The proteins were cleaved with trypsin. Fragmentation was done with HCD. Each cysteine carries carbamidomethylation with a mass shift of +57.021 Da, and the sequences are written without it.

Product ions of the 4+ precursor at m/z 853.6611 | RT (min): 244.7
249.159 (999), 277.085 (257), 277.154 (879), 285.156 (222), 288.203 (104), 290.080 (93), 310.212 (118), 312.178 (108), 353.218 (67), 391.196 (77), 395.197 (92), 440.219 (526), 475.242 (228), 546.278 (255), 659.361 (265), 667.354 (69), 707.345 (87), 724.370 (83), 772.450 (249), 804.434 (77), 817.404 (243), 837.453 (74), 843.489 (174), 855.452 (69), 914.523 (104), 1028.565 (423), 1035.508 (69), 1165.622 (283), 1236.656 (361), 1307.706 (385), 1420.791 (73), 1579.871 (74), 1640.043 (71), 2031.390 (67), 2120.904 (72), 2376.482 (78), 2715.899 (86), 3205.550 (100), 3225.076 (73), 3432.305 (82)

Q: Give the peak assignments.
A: y2 +HR at 312.178 | y3 +Y at 475.242 | y4 +A at 546.278 | y5 +L at 659.361 | y6 +L at 772.450 | y7 +A at 843.489 | y8 +A at 914.523 | y9 +N at 1028.565 | y10 +H at 1165.622 | y11 +A at 1236.656 | y12 +A at 1307.706 | y13 +I at 1420.791 | y16^2 +MSA at 855.452 | b2 +LY at 277.154 | b3 +Y at 440.219 | b5 +LN at 667.354 | b6 +G at 724.370 | b7 +I at 837.453 | b6-17 at 707.345 | a2 at 249.159 | internal-M(ox)E at 277.085 | internal-LNG at 285.156 | internal-EC at 290.080 | internal-YLN at 391.196

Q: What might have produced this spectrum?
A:
  LYYLNGIECAASAM(ox)EMSAIAAHNAALLAYHR | probable, 90%
  LYYLNGIECAASAMEM(ox)SAIAAHNAALLAYHR | outside chance, 5%
These differ only in where the modification sits.

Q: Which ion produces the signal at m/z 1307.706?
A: What appears at m/z 1307.706 is y12, namely the last 12 residues (AAHNAALLAYHR), charge 1+.